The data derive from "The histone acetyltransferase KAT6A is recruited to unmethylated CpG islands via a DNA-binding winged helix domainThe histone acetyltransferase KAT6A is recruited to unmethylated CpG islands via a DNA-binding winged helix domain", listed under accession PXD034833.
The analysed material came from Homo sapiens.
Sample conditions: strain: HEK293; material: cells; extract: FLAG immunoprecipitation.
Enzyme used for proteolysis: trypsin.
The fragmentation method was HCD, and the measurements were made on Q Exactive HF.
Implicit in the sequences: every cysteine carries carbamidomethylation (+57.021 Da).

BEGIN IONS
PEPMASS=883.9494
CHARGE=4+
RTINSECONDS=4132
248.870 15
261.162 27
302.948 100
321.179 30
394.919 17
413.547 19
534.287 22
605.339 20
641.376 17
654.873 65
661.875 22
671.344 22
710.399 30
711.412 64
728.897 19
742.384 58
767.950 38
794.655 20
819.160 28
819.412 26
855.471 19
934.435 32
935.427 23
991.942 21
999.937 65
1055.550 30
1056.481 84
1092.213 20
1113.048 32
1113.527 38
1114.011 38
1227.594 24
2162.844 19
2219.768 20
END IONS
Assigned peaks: 321.179 is y3, 534.287 is y5, 671.344 is y6, 742.384 is y7, 855.471 is y8, 1055.550 is y10, 934.435 is y16 2+, 999.937 is y17 2+, 1056.481 is y18 2+, 1113.048 is y19 2+, 261.162 is b2, 710.399 is b6, 605.339 is b10 2+, 654.873 is b11 2+, 711.412 is b12 2+, 767.950 is b13 2+
Peptide call: FLVHNVKELEVLLMCNKSYCAEIAHNVSSK (prob. 90%)
Chemical formula: C155H250N42O46S3 | Calculated mass: 3531.7677 Da | Intensity explained: 57% | Cleavages seen: 13 of 29 | Measured neutral mass: 3531.768 Da | Residues whose order the peaks leave open: F1-L2, V3-V6, K7-E10, C15-C20, A21-E22, N26-V27, S28-K30